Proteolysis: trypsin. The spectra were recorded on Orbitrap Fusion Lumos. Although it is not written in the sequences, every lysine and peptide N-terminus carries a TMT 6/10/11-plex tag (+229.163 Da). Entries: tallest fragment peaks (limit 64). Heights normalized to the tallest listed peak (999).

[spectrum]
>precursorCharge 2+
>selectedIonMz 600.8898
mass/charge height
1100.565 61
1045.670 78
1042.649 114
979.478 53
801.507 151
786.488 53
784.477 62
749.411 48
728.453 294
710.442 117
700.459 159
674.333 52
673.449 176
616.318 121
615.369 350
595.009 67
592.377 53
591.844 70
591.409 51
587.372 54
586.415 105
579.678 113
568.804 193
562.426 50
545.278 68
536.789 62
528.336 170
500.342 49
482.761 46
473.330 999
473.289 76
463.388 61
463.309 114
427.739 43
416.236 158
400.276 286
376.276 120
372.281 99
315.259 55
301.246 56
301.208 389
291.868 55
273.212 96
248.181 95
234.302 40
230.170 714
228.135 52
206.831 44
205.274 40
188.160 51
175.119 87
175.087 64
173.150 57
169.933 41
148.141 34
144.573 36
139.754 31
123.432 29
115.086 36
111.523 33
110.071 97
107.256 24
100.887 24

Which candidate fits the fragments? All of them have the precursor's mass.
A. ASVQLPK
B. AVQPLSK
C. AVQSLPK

C

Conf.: 99%
Identified fragments:
228.135 → int(VQ)
230.170 → cleaved tag
273.212 → a1+
301.208 → b1+
372.281 → a2+
376.276 → y1+
400.276 → b2+
473.330 → y2+
500.342 → a3+
528.336 → b3+
586.415 → y3+
587.372 → a4+
592.377 → prec-NH3++
615.369 → b4+
673.449 → y4+
700.459 → a5+
710.442 → b5-H2O+
728.453 → b5+
784.477 → y5-NH3+
801.507 → y5+